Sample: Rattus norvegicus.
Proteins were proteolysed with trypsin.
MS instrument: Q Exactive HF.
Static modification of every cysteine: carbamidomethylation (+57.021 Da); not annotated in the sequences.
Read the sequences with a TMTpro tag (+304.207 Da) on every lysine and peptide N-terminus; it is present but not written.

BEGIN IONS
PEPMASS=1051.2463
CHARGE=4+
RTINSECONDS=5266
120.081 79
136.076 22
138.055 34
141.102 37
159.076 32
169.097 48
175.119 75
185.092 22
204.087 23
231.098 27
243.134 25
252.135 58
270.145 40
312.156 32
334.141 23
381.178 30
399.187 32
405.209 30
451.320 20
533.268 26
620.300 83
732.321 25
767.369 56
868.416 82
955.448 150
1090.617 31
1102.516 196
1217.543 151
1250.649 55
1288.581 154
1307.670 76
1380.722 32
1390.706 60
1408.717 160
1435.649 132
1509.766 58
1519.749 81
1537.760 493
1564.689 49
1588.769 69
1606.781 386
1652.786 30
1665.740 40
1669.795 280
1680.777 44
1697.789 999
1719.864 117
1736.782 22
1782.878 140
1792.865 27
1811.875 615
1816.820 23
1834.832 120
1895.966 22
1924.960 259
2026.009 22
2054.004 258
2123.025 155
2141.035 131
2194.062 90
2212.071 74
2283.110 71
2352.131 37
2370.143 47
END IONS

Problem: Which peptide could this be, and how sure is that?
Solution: GSRPLSTSCGTECILESAASPATEFADFSTFSQTER
Certainty: 99%
Runners-up: none

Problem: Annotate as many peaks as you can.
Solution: b13 1697.79, b12 1537.76, a13 1669.80, y9 1102.52, b11 1408.72, b17-NH3 2123.03, y11 1288.58, y10 1217.54, y8 955.45, y12 1435.65, b18-NH3 2194.06, y5 620.30, y7 868.42, b12-H2O 1519.75, imm(F) 120.08, b10 1307.67, y1 175.12, b11-H2O 1390.71, a12 1509.77, PAT-H2O internal 252.14, y6 767.37, b9 1250.65, y13 1564.69, PA internal 169.10, b13-NH3 1680.78, y14 1665.74, PAT internal 270.15, b20-NH3 2352.13, PA-CO internal 141.10, PATE internal 399.19, a11 1380.72, GT internal 159.08, b8 1090.62, y3 405.21, b14-H2O 1792.87, TE internal 231.10, y4 533.27, LE internal 243.13, FAD internal 334.14, y15 1736.78, SP internal 185.09